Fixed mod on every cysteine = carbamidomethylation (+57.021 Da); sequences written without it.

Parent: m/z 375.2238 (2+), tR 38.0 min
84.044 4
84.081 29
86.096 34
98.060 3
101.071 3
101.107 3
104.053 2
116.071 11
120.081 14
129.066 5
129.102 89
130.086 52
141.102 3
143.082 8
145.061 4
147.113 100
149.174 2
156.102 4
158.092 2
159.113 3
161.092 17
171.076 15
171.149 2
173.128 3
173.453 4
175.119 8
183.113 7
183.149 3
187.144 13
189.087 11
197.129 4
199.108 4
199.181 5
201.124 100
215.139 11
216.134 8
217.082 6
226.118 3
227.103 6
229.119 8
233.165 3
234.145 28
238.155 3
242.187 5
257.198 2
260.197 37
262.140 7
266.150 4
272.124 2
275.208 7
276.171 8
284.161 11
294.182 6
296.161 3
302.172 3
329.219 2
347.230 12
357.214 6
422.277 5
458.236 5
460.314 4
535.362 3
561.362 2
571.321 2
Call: TSTLLSK
Confidence: almost certain, 98%
Lower-ranked matches: none
PTMs: none; Chemical formula: C32H60N8O12; Monoisotopic mass: 748.4331 Da; Explained intensity: 55%; Bond coverage: 5 of 6; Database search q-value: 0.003; Protein: Heat-inducible transcription repressor HrcA (hrcA, Q8RH08); Location: 122-128; Organism: Fusobacterium nucleatum; Stretches of unproven order: T1-S2
Peak labels:
84.044 4 none
84.081 29 imm. K-NH3
86.096 34 imm. L/I
98.060 3 none
101.071 3 none
101.107 3 imm. K
104.053 2 none
116.071 11 none
120.081 14 none
129.066 5 none
129.102 89 y1-H2O
130.086 52 y1-NH3
141.102 3 none
143.082 8 none
145.061 4 none
147.113 100 y1
149.174 2 none
156.102 4 none
158.092 2 none
159.113 3 none
161.092 17 a2
171.076 15 b2-H2O
171.149 2 none
173.128 3 none
173.453 4 none
175.119 8 none
183.113 7 none
183.149 3 none
187.144 13 none
189.087 11 b2
197.129 4 none
199.108 4 none
199.181 5 none
201.124 100 none
215.139 11 none
216.134 8 y2-H2O
217.082 6 none
226.118 3 none
227.103 6 none
229.119 8 none
233.165 3 none
234.145 28 y2
238.155 3 none
242.187 5 none
257.198 2 none
260.197 37 none
262.140 7 a3
266.150 4 none
272.124 2 b3-H2O
275.208 7 none
276.171 8 none
284.161 11 STL-H2O internal
294.182 6 none
296.161 3 none
302.172 3 STL internal
329.219 2 y3-H2O
347.230 12 y3
357.214 6 none
422.277 5 none
458.236 5 none
460.314 4 y4
535.362 3 none
561.362 2 y5
571.321 2 none

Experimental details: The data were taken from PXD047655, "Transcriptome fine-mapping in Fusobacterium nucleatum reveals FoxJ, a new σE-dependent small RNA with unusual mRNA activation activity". The sample was obtained from Fusobacterium nucleatum subsp. nucleatum ATCC 23726. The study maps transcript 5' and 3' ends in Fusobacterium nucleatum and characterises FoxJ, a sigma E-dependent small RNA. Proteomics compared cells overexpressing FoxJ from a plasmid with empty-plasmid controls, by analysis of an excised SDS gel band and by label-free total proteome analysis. The sample: strain: ATCC 23726; material: cells; genome: NZ_CP028109.1. Digest: trypsin. MS/MS on Orbitrap Fusion, fragmentation by HCD.